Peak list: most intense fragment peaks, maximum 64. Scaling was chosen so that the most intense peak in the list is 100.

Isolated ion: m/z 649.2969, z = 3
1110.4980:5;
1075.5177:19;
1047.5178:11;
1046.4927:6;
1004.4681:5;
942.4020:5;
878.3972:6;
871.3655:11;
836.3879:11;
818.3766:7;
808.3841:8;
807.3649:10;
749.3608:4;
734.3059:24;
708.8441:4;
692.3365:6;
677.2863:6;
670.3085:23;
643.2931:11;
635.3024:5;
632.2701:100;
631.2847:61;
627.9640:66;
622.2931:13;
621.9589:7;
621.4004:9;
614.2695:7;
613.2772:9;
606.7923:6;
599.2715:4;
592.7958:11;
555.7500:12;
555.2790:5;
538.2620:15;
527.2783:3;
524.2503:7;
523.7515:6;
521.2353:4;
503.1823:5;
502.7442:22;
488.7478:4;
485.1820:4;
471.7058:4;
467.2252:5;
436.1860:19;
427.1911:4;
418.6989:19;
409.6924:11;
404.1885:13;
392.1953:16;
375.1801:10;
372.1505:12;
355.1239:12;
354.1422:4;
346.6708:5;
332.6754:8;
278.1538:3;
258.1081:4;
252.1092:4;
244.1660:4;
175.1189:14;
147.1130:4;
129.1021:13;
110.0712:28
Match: RHNFHGSPAAHGSM[Oxidation]MHR
Estimated confidence: 50%
Alternative assignments: RHNFHGSPAAHGSMM[Oxidation]HR (prob. 50%)
Positional isomers that this scan does not fully resolve.
Species: Akkermansia muciniphila | Precursor neutral mass: 1944.869 Da
Fragment matches under the best match:
  110.0712 imm. H
  175.1189 y1
  252.1092 internal-HN
  346.6708 b5^2
  375.1801 b6^2
  404.1885 y7-CH4SO^2
  409.6924 b7-H2O^2
  418.6989 b7^2
  436.1860 y7^2
  467.2252 b8^2
  471.7058 y8^2
  502.7442 b9^2
  523.7515 y10-CH4SO^2
  524.2503 y10-CH4SO^2 M+1
  538.2620 b10^2
  555.2790 b4
  555.7500 y10^2
  599.2715 y11^2
  606.7923 b11^2
  627.9640 precursor-CH4SO^3
  635.3024 b12^2
  643.2931 precursor-H2O^3
  670.3085 b13-NH3^2
  677.2863 y5
  692.3365 b5
  734.3059 y6
  749.3608 b6
  807.3649 y7-CH4SO
  818.3766 b7-H2O
  836.3879 b7
  871.3655 y7
  942.4020 y8
  1046.4927 y10-CH4SO
  1047.5178 a10
  1075.5177 b10
  1110.4980 y10

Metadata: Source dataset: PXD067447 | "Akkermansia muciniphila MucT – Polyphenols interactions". Sample source (organism): Akkermansia muciniphila ATCC BAA-835. Recorded for this sample: strain: MucT (ATCC BAA-835); material: cells; medium: basal medium; treatment: vehicle control; time: 21 h. Enzyme: trypsin. The measurements used Orbitrap Exploris 480 as the mass spectrometer and HCD for fragmentation.